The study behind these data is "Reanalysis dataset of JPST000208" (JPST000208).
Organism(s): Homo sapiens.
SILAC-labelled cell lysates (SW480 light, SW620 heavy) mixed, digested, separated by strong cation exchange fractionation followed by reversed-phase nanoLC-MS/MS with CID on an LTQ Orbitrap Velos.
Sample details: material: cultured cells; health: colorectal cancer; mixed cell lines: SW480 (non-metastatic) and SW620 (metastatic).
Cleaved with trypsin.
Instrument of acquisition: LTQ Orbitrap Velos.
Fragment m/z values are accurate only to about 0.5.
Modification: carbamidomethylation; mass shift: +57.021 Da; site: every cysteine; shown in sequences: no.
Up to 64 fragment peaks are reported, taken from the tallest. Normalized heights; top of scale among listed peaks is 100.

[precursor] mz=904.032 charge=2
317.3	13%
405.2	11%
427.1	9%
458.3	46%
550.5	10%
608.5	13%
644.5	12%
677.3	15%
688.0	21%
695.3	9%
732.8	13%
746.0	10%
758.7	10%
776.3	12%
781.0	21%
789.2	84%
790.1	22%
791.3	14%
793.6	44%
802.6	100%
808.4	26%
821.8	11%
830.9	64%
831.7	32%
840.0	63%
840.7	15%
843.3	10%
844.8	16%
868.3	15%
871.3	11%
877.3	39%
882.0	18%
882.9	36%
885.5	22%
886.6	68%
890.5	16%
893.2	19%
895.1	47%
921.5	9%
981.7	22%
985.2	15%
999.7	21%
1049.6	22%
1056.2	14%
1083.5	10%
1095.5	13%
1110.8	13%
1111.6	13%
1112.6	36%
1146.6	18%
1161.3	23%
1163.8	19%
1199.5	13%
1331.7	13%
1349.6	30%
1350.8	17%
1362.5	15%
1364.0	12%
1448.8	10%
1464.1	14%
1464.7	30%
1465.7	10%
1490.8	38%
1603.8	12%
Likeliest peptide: TKIDWNKILSYKIGK (98%)
Mods: none
Formula: C85H139N21O22
Theoretical neutral mass: 1806.0404 Da
Share of listed intensity explained: 58%
Cleavages seen: 12 of 14
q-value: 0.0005
Neutral mass: 1806.049 Da
Residues whose order the peaks leave open: T1-K2, Y11-K12
Assignments: y3 at 317.3, b4 at 458.3, y5 at 608.5, b5 at 644.5, y6-H2O at 677.3, y6 at 695.3, y12²⁺ at 732.8, b12²⁺ at 746.0, y13²⁺ at 789.2, b13²⁺ at 802.6, y7 at 808.4, b14²⁺ at 830.9, b7-H2O at 868.3, b7 at 886.6, prec-H2O²⁺ at 895.1, y8 at 921.5, b8-H2O at 981.7, b8 at 999.7, y9 at 1049.6, b9-NH3 at 1095.5, b9 at 1112.6, y10-NH3 at 1146.6, y10 at 1163.8, b10 at 1199.5, y11-H2O at 1331.7, y11 at 1349.6, y11 isotope at 1350.8, y12 at 1464.7, y12 isotope at 1465.7, b12 at 1490.8, b13 at 1603.8